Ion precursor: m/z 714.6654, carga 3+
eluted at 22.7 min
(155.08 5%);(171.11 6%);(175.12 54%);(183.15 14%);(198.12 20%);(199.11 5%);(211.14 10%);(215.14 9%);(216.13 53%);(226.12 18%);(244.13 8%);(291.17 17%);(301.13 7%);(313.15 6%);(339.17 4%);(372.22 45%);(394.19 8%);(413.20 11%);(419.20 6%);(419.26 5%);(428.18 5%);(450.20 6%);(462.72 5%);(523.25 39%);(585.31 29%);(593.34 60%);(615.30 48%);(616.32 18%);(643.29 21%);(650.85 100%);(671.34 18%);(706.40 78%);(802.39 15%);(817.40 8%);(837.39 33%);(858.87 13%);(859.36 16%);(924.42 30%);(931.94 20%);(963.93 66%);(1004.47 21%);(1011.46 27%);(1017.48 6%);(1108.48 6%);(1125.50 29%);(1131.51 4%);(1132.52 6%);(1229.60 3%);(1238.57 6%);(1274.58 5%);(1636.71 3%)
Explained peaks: 291.17 -> y3 +GSK, 419.26 -> y4 +K, 837.39 -> y8, 419.20 -> y8²⁺, 924.42 -> y9 +S, 462.72 -> y9²⁺, 1011.46 -> y10 +S, 1125.50 -> y11 +N, 1238.57 -> y12 +L, 858.87 -> y16²⁺, 963.93 -> y18²⁺ +PL, 216.13 -> b2 +SK, 1017.48 -> b9, 1636.71 -> b15, 1108.48 -> y11-NH3, 931.94 -> y18-CH4SO²⁺, 198.12 -> b2-H2O, 199.11 -> b2-NH3, 413.20 -> internal PLSD
Putative IDs:
  SKPLSDM(ox)ELNSSSEDSKGSK [0.99]
Chemical formula: C85H144N24O38S; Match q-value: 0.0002; Precursor neutral mass: 2140.974 Da

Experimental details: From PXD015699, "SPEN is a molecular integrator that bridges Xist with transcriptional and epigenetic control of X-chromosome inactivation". Sample from Mus musculus. Experimental condition: material: nuclear extract; extract: GFP-trap immunoprecipitate. Cleaved with trypsin. The mass spectrometer used was Q Exactive HF-X, with HCD as the fragmentation method.